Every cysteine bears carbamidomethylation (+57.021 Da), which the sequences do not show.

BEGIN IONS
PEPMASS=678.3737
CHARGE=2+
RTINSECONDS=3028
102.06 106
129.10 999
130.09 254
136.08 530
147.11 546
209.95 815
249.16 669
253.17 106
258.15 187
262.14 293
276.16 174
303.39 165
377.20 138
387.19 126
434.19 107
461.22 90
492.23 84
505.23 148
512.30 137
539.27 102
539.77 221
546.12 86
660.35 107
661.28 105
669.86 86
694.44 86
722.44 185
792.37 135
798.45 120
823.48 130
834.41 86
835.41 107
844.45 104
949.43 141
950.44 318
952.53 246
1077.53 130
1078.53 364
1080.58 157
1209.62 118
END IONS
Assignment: LRGNAPLTEQEK
Est. probability: 99%
Not ruled out: nothing close
Molecular formula: C57H98N18O20 | Mass error: +9.1 ppm | Share of listed intensity explained: 43% | Cleavages seen: 6 of 11 | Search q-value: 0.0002 | Measured neutral mass: 1354.733 Da | Order not fixed by the main ion series: L1-A5, P6-L7
Explained peaks: 129.10 y1-18; 147.11 y1; 130.09 y1-17; 952.53 b9; 258.15 y2-18; 722.44 b7; 276.16 y2; 1080.58 b10; 512.30 b5; 823.48 b8; 387.19 y3-17; 1209.62 b11; 253.17 b2-17; 102.06 Imm-E; 844.45 y7; 694.44 a7; 669.86 precursor-17^2

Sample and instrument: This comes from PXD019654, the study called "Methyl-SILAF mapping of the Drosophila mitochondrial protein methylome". Sample species: Drosophila melanogaster. Proteins were proteolysed with trypsin. The technique used to fragment the peptides was HCD.